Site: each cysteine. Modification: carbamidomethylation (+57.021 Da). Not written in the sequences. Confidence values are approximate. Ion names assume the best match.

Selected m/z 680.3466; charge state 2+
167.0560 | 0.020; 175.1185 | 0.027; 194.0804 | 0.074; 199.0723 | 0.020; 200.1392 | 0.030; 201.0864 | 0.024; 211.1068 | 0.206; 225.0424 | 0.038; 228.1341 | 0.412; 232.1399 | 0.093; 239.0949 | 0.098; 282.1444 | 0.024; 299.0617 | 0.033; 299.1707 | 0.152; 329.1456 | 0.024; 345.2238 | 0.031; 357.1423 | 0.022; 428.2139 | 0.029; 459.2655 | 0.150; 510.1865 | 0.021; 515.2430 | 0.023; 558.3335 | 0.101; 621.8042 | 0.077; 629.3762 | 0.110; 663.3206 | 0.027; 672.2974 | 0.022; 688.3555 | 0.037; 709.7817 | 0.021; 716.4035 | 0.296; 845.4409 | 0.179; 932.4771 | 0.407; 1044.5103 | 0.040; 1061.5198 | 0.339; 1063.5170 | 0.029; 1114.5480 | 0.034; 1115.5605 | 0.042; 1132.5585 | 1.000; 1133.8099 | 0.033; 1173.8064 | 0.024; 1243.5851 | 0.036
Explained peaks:
175.1185	y1 +R
232.1399	y2 +G
345.2238	y3 +I
459.2655	y4 +N
558.3335	y5 +V
629.3762	y6 +A
716.4035	y7 +S
845.4409	y8 +E
932.4771	y9 +S
1061.5198	y10 +E
1132.5585	y11 +A
228.1341	b2 +VQ
299.1707	b3 +A
428.2139	b4 +E
515.2430	b5 +S
1114.5480	y11-H2O
1243.5851	y12-NH3
621.8042	y12-H2O++
211.1068	b2-NH3
282.1444	b3-NH3
200.1392	a2
201.0864	int. AE
329.1456	int. QAE
1115.5605	y11-H2O iso1
Candidates, best first:
* VQAESESAVNIGR (prob. 99%)
PTMs: none; Formula: C55H94N18O22; Theoretical neutral mass: 1358.6790 Da; Precursor mass error: -0.3 ppm; Explained intensity: 87%; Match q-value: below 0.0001; Order taken from the database: V1-Q2

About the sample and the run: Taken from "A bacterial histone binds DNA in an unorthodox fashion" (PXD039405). The enzyme used for digestion was trypsin. Fragmentation technique: HCD.